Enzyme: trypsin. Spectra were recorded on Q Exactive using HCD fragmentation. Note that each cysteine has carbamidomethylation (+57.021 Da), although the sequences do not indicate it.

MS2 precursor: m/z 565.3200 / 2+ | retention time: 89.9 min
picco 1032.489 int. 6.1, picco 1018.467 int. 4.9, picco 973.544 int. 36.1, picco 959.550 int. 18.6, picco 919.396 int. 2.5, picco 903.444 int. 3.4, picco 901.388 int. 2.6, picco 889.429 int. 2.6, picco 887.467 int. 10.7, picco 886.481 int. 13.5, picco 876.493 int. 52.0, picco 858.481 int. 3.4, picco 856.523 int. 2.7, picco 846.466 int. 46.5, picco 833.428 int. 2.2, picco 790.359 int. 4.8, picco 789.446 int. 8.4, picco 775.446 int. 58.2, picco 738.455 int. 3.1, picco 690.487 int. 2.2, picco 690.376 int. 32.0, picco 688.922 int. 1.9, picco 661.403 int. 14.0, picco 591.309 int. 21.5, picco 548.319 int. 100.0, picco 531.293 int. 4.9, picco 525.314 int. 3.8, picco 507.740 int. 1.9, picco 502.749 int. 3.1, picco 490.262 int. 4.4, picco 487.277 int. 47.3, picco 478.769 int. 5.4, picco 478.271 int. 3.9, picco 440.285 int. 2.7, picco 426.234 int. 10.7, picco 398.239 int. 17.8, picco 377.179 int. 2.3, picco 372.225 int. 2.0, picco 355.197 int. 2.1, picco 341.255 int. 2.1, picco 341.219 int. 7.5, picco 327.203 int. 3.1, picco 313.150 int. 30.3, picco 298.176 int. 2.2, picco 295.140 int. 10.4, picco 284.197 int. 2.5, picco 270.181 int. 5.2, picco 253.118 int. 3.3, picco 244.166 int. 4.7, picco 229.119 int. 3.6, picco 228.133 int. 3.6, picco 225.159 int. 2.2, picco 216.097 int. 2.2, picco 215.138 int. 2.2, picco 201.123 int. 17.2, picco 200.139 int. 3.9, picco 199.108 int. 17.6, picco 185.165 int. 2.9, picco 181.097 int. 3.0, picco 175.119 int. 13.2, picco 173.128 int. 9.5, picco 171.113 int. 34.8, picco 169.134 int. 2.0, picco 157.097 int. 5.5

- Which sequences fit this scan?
  GVPTNIPLYR (prob. 99%)

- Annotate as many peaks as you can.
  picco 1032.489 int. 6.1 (n/a), picco 1018.467 int. 4.9 (n/a), picco 973.544 int. 36.1 (y8), picco 959.550 int. 18.6 (n/a), picco 919.396 int. 2.5 (n/a), picco 903.444 int. 3.4 (n/a), picco 901.388 int. 2.6 (n/a), picco 889.429 int. 2.6 (n/a), picco 887.467 int. 10.7 (n/a), picco 886.481 int. 13.5 (n/a), picco 876.493 int. 52.0 (y7), picco 858.481 int. 3.4 (y7-H2O), picco 856.523 int. 2.7 (n/a), picco 846.466 int. 46.5 (n/a), picco 833.428 int. 2.2 (n/a), picco 790.359 int. 4.8 (n/a), picco 789.446 int. 8.4 (n/a), picco 775.446 int. 58.2 (y6), picco 738.455 int. 3.1 (n/a), picco 690.487 int. 2.2 (n/a), picco 690.376 int. 32.0 (n/a), picco 688.922 int. 1.9 (n/a), picco 661.403 int. 14.0 (y5), picco 591.309 int. 21.5 (n/a), picco 548.319 int. 100.0 (y4), picco 531.293 int. 4.9 (y4-NH3), picco 525.314 int. 3.8 (n/a), picco 507.740 int. 1.9 (n/a), picco 502.749 int. 3.1 (n/a), picco 490.262 int. 4.4 (n/a), picco 487.277 int. 47.3 (y8^2), picco 478.769 int. 5.4 (n/a), picco 478.271 int. 3.9 (y8-H2O^2), picco 440.285 int. 2.7 (n/a), picco 426.234 int. 10.7 (int(PTNI)), picco 398.239 int. 17.8 (n/a), picco 377.179 int. 2.3 (n/a), picco 372.225 int. 2.0 (n/a), picco 355.197 int. 2.1 (b4), picco 341.255 int. 2.1 (n/a), picco 341.219 int. 7.5 (n/a), picco 327.203 int. 3.1 (a4), picco 313.150 int. 30.3 (int(PTN)), picco 298.176 int. 2.2 (int(VPT)), picco 295.140 int. 10.4 (int(PTN-H2O)), picco 284.197 int. 2.5 (n/a), picco 270.181 int. 5.2 (n/a), picco 253.118 int. 3.3 (n/a), picco 244.166 int. 4.7 (n/a), picco 229.119 int. 3.6 (n/a), picco 228.133 int. 3.6 (int(NI)), picco 225.159 int. 2.2 (n/a), picco 216.097 int. 2.2 (int(TN)), picco 215.138 int. 2.2 (n/a), picco 201.123 int. 17.2 (n/a), picco 200.139 int. 3.9 (int(NI-CO)), picco 199.108 int. 17.6 (int(PT)), picco 185.165 int. 2.9 (n/a), picco 181.097 int. 3.0 (int(PT-H2O)), picco 175.119 int. 13.2 (y1), picco 173.128 int. 9.5 (n/a), picco 171.113 int. 34.8 (int(PT-CO)), picco 169.134 int. 2.0 (n/a), picco 157.097 int. 5.5 (b2)

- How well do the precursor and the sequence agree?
  Error in ppm: -3.3 (calculated m/z 565.3218).

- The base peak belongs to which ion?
  m/z 548.319 corresponds to y4, i.e. the last 4 residues (PLYR), charge 1+.

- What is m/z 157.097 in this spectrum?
  Assignment for m/z 157.097: b2, i.e. the first 2 residues (GV), charge 1+.